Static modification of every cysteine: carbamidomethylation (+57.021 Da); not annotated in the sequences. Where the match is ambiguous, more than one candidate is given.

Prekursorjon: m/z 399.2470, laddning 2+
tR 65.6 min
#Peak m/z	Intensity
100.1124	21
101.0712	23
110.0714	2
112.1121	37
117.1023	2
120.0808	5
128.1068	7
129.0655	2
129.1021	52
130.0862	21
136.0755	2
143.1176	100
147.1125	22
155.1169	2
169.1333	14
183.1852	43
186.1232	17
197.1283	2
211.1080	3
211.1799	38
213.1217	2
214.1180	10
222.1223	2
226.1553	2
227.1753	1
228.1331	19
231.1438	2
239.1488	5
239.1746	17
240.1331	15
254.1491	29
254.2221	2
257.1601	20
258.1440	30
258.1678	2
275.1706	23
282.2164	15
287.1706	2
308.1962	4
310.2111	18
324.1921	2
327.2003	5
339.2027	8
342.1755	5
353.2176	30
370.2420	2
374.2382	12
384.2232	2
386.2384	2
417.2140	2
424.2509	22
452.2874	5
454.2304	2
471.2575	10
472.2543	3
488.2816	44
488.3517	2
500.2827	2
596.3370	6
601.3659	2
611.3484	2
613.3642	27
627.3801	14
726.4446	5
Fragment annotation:
m/z 147.1125: y1
m/z 275.1706: y2
m/z 374.2382: y3
m/z 488.2816: y4
m/z 601.3659: y5
m/z 197.1283: b2
m/z 310.2111: b3
m/z 424.2509: b4
m/z 129.1021: y1-H2O
m/z 130.0862: y1-NH3
m/z 257.1601: y2-H2O
m/z 258.1440: y2-NH3
m/z 471.2575: y4-NH3
m/z 112.1121: a1
m/z 169.1333: a2
m/z 282.2164: a3
m/z 327.2003: int. LNV
m/z 342.1755: int. NVQ
m/z 384.2232: int. GLNV
m/z 101.0712: immonium Q
Peptide call: (+26)-LGLNVQK
Chance of being right: 90%
PTMs: an acetaldehyde adduct on the N-terminus; Theoretical neutral mass: 796.4807 Da; Backbone bonds with an ion: 5 of 6; Organism: Homo sapiens; Order not shown by the fragments: L1-G2

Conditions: Proteins were digested with trypsin. Spectra were acquired by HCD fragmentation; the instrument was Q Exactive.